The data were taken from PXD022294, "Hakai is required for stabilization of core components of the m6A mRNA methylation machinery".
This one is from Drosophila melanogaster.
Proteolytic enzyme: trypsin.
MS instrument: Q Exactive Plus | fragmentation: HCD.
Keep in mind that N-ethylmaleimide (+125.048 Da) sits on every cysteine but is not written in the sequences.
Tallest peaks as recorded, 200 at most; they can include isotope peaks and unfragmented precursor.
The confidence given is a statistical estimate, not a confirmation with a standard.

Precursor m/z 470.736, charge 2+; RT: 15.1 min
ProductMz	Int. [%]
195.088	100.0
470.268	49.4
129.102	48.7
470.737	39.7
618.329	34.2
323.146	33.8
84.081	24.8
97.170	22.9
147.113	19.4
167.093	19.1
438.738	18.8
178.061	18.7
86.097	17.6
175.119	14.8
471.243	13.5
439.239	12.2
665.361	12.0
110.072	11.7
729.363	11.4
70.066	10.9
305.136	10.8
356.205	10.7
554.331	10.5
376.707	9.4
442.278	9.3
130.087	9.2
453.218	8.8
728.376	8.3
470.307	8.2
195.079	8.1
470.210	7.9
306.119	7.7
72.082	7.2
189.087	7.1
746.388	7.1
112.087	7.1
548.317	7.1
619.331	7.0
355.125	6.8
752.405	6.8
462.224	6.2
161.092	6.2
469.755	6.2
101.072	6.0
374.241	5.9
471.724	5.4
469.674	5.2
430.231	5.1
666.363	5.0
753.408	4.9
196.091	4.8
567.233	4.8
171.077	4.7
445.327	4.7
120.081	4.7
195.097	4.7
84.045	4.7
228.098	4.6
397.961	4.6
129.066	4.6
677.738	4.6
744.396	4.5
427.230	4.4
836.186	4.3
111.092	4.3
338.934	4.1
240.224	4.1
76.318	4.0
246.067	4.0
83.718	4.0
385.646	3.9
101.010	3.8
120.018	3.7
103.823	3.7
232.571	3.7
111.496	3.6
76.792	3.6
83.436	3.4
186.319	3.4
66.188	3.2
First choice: GHQPM(ox)INK
Posterior probability: 98%
Other candidates: none in contention
Elemental formula: C39H65N13O12S; Share of listed intensity explained: 57%; Bond coverage: 4 of 7; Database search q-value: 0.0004; Source protein: Karst, isoform E (kst, A8JNJ6); Location: 1709-1716; Protein's organism: Drosophila melanogaster
Ion assignments:
| m/z | ion |
|---|---|
| 70.066 | immonium P |
| 84.045 | immonium Q-NH3 |
| 84.081 | immonium K-NH3 |
| 86.097 | immonium L/I |
| 101.072 | immonium Q |
| 110.072 | immonium H |
| 129.102 | y1-H2O |
| 130.087 | y1-NH3 |
| 147.113 | y1 |
| 167.093 | a2 |
| 195.088 | b2 |
| 196.091 | b2 13C |
| 305.136 | b3-H2O |
| 306.119 | b3-NH3 |
| 323.146 | b3 |
| 374.241 | y3 |
| 438.738 | parent-CH4SO^2 |
| 439.239 | parent-CH4SO^2 13C |
| 462.224 | parent-NH3^2 |
| 470.737 | parent^2 |
| 471.243 | parent^2 13C |
| 554.331 | y5-CH4SO |
| 567.233 | b5 |
| 618.329 | y5 |
| 619.331 | y5 13C |
| 729.363 | y6-NH3 |
| 746.388 | y6 |